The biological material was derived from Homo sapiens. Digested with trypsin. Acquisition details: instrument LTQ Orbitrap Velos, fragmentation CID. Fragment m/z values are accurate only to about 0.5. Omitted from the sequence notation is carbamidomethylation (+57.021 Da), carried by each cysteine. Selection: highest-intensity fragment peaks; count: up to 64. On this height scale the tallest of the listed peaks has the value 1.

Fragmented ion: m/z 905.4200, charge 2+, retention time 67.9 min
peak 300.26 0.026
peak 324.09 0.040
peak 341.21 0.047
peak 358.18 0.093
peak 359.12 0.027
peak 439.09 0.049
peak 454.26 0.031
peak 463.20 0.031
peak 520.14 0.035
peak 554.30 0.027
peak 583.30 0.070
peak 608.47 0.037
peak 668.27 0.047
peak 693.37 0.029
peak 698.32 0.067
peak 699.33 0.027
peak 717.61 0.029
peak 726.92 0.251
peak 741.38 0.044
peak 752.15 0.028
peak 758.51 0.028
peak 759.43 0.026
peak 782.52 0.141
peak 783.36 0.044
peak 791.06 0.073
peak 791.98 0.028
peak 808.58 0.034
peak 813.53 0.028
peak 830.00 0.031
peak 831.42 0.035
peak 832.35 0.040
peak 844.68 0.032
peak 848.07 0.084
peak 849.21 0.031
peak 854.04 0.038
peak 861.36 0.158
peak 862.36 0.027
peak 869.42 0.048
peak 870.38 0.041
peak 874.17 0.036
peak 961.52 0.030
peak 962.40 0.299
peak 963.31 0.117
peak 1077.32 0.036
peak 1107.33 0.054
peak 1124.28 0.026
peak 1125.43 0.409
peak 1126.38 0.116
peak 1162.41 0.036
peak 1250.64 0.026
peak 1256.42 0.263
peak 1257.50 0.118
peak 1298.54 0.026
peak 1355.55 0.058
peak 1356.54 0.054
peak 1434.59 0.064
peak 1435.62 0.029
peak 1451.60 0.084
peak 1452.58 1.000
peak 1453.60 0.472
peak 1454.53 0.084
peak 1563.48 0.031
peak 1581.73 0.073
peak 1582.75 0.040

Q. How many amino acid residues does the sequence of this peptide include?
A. The peptide has 14 residues.

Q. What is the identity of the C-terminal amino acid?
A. Lysine, K.

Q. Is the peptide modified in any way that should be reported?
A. Yes, it carries a heavy SILAC label on K13 and a heavy SILAC label on K14.

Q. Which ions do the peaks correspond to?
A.
y3 +YK[Label:13C(6)15N(2)]K[Label:13C(6)15N(2)] 454.26
y4 +E 583.30
y5 +D 698.32
y6 +Y 861.36
y7 +T 962.40
y8 +Y 1125.43
y9 +M 1256.42
y10 +V 1355.55
y11 +P 1452.58
y11++ 726.92
y12 +E 1581.73
b3 +NNE 358.18
y8-H2O 1107.33
y11-H2O 1434.59
y12-H2O++ 782.52
b3-NH3 341.21
b6-NH3 668.27
b7 or y13++ 848.07
b3 13C 359.12
y5 13C 699.33
y6 13C 862.36
y7 13C 963.31
y8 13C 1126.38
y9 13C 1257.50
y11 13C 1453.60
y12 13C 1582.75

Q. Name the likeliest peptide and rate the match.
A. NNEPVMYTYDEYK[Label:13C(6)15N(2)]K[Label:13C(6)15N(2)] - firm, 99%

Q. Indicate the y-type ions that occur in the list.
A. y3, y4, y5, y6, y7, y8, y9, y10, y11 and y12.

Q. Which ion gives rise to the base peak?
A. Peak at m/z 1452.58, assigned y11: the last 11 residues (PVMYTYDEYKK), charge 1+.